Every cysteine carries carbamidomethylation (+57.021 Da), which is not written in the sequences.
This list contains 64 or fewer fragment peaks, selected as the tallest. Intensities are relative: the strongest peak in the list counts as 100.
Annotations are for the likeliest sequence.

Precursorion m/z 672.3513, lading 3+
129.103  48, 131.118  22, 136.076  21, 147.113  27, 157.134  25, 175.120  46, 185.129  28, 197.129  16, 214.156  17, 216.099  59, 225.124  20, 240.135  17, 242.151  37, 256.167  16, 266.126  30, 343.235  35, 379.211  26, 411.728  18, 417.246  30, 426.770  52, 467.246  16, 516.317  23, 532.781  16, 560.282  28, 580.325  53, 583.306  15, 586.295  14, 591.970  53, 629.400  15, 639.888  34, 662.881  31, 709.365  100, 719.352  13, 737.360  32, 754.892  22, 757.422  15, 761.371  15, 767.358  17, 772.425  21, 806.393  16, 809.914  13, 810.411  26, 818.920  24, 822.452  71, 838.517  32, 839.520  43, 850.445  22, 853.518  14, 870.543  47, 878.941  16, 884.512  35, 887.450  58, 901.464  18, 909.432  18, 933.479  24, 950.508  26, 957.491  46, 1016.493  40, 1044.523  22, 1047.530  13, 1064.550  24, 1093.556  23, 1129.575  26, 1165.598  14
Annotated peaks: 175.120 (y1); 580.325 (y4); 709.365 (y5); 822.452 (y6); 411.728 (y6++); 950.508 (y7); 1064.550 (y8); 532.781 (y8++); 1165.598 (y9); 583.306 (y9++); 754.892 (y12++); 818.920 (y13++); 887.450 (y14++); 591.970 (y14+++); 242.151 (b2); 379.211 (b3); 737.360 (b6); 850.445 (b7); 809.914 (y13-H2O++); 810.411 (y13-NH3++); 878.941 (y14-NH3++); 225.124 (b2-NH3); 719.352 (b6-H2O); 933.479 (b8-H2O); 467.246 (b8-H2O++); 1047.530 (b9-H2O); 214.156 (a2); 216.099 (internal TN); 266.126 (internal QH); 136.076 (Imm-Y)
Sequence: LQHQTELTNQLEYNKR
Probability correct: 99%
Error: +4.4 ppm | Backbone bonds with an ion: 11 of 15 | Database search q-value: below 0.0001 | From protein: Serine/threonine-protein kinase TAO1 (TAOK1, Q7L7X3) | Protein positions: 680-695 | Species: Homo sapiens

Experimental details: This one is from Homo sapiens. Sample details: strain: A375 melanoma cell line; material: cells; extract: streptavidin enrichment of biotinylated proteins. Protease: trypsin. Which instrument and fragmentation? Q Exactive and HCD.